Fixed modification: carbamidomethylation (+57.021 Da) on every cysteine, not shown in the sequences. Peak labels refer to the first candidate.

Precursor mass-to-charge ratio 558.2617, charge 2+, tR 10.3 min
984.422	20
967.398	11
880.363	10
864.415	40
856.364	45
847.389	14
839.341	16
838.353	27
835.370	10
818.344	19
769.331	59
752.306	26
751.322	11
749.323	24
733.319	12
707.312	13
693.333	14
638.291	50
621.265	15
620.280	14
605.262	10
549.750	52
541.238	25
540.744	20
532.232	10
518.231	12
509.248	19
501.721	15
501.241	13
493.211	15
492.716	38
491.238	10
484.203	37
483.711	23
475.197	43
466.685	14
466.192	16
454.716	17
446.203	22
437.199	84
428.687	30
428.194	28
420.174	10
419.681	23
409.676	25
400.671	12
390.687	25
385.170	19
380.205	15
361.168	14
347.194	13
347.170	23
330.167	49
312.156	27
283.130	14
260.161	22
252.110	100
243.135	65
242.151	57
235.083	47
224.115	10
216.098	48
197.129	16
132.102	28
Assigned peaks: y(1) 132.102, y(2) 260.161, y(3) 347.194, y(7) 864.415, y(8)++ 501.241, b(2) 252.110, b(3) 380.205, b(4) 509.248, b(5) 638.291, b(6) 769.331, b(6)++ 385.170, b(7) 856.364, b(7)++ 428.687, b(8) 984.422, b(8)++ 492.716, y(2)-H2O 242.151, y(2)-NH3 243.135, y(3)-NH3 330.167, y(7)-NH3 847.389, b(2)-NH3 235.083, b(4)-H2O 491.238, b(5)-H2O 620.280, b(5)-NH3 621.265, b(6)-H2O 751.322, b(6)-NH3 752.306, b(7)-H2O 838.353, b(7)-NH3 839.341, b(7)-H2O++ 419.681, b(7)-NH3++ 420.174, b(8)-NH3 967.398, b(8)-H2O++ 483.711, b(8)-NH3++ 484.203, a(2) 224.115, p-NH3++ 549.750, SQ internal 216.098, KEEM internal 518.231
Shortlist:
1. NHKEEMSQL [0.99]
Modified residues: none | Cleavages seen: 8 of 8 | Neutral mass: 1114.509 Da | Specificity: one end was not made by the enzyme | Order taken from the database: none

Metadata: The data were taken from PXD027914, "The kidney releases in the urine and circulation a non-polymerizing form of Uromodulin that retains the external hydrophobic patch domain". Organism: Homo sapiens. Digestion: chymotrypsin. For these spectra the fragmentation method was HCD.